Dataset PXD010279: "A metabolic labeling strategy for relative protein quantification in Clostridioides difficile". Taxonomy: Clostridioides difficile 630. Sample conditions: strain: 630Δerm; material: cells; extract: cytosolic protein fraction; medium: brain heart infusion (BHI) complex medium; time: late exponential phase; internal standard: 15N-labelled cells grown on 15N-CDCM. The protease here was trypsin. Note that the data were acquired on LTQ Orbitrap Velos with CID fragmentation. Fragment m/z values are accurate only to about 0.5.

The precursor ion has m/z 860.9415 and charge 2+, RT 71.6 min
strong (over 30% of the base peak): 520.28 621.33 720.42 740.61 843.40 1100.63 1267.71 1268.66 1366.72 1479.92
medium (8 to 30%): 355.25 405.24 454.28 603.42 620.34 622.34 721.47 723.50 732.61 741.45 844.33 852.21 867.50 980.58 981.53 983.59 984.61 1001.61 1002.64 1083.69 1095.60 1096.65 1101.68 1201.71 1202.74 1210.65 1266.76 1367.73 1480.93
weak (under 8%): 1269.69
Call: LQLVGDDLFVTN[+0.9840]TER - 98%
Mods: deamidation on N12
Molecular formula: C75H121N19O27
Bonds covered: 11 of 14
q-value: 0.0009
Protein match: Enolase (eno, Q181T5)
Protein's organism: Clostridioides difficile
Order not shown by the fragments: L1-Q2, T13-R15
Peak identities:
ion	m/z
b3+	355.25
y3+	405.24
b4+	454.28
y4+	520.28
y5-H2O+	603.42
y5+	621.33
y5+ isotope	622.34
y6+	720.42
y6+ isotope	721.47
b7-H2O+	723.50
y13++	740.61
b7+	741.45
parent-H2O++	852.21
y7+	867.50
y8+	980.58
y8+ isotope	981.53
b9-H2O+	983.59
b9+	1001.61
b9+ isotope	1002.64
b10-NH3+	1083.69
y9+	1095.60
y9+ isotope	1096.65
b10+	1100.63
b10+ isotope	1101.68
b11+	1201.71
b11+ isotope	1202.74
y10+	1210.65
y11+	1267.71
y11+ isotope	1268.66
y12+	1366.72
y12+ isotope	1367.73
y13+	1479.92
y13+ isotope	1480.93